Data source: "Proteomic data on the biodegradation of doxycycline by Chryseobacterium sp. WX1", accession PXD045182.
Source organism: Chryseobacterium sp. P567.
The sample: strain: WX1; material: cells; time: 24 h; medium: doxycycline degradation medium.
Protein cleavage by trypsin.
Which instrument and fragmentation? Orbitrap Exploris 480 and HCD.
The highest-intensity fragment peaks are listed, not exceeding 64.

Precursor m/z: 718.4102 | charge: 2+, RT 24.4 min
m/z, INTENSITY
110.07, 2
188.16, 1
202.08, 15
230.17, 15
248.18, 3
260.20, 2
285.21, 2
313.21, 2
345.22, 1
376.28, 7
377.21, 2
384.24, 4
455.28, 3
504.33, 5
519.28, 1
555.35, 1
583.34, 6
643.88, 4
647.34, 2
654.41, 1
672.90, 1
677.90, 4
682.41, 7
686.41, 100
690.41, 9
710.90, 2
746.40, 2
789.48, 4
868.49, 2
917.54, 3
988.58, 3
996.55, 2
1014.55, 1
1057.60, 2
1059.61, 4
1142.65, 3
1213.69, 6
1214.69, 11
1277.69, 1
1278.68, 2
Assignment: (tmt)-M(ox)AAQVWQK(tmt) (confidence 99%)
Modifications: a TMT 6/10/11-plex tag on the N-terminus, oxidation on M1 and a TMT 6/10/11-plex tag on K8; Formula: C59[13C]8H108N14[15N]2O16S; Theoretical neutral mass: 1434.8059 Da; Explained intensity: 73%; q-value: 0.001; Protein match: Tetratricopeptide repeat protein (EU348_01945, A0A411DI06); Cleavage: one end was not made by the enzyme
Peak annotations: y1 +K(tmt) at 376.28; y2 +Q at 504.33; y3 +W at 690.41; y4 +V at 789.48; y5 +Q at 917.54; y6 +A at 988.58; y7 +A at 1059.61; b1 +(tmt)-M(ox) at 377.21; b3 +AA at 519.28; b4 +Q at 647.34; b5 +V at 746.40; b2-CH4SO at 384.24; b3-CH4SO at 455.28; b4-CH4SO at 583.34; b5-CH4SO at 682.41; b6-CH4SO at 868.49; b7-CH4SO at 996.55; precursor-CH4SO++ at 686.41; intact tag at 230.17